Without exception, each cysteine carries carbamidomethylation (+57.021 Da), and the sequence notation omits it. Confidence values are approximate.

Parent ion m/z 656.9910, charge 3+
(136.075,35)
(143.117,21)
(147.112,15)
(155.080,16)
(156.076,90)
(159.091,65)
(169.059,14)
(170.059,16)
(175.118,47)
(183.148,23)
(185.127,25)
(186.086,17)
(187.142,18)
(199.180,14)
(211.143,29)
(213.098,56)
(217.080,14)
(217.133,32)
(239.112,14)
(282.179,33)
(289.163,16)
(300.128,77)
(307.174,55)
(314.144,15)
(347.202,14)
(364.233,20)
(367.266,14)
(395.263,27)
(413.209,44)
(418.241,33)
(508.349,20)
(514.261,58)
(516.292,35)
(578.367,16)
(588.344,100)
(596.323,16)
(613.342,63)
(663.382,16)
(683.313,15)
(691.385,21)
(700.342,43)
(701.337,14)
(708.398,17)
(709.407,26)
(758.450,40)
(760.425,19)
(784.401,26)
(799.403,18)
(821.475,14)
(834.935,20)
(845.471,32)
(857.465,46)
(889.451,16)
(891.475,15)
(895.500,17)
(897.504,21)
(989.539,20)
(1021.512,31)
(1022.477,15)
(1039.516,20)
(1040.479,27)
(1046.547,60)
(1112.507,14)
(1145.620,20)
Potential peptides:
* LLHTLMNESMVWTLSGH | 0.99
Mods: none
Chemical formula: C87H137N23O25S2
Precursor mass error: -4.3 ppm
Matched intensity: 32%
Backbone bonds with an ion: 11 of 16
Taxon: Nitrospira moscoviensis
Specificity: one end was not made by the enzyme
Annotated peaks: 156.076 is y(1) | 300.128 is y(3) | 159.091 is W immonium | 514.261 is y(5) | 213.098 is y(2) | 413.209 is y(4) | 700.342 is y(6) | 1021.512 is b(9)-H2O | 709.407 is b(6) | 691.385 is b(6)-H2O | 1039.516 is b(9) | 364.233 is b(3) | 799.403 is y(7) | 578.367 is b(5) | 199.180 is a(2)

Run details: Organism of origin: Nitrospira moscoviensis. The sample: run type: fraction series; strain: M-1; genome: NZ_CP011801.1; material: cells; medium: NOB mineral salts medium with nitrite; setting: membrane bioreactor, steady state; extract: soluble protein fraction, high pH reversed-phase fractionated; fraction: high pH fraction 8. Proteolysis was carried out with trypsin. The measurements were made on Q Exactive.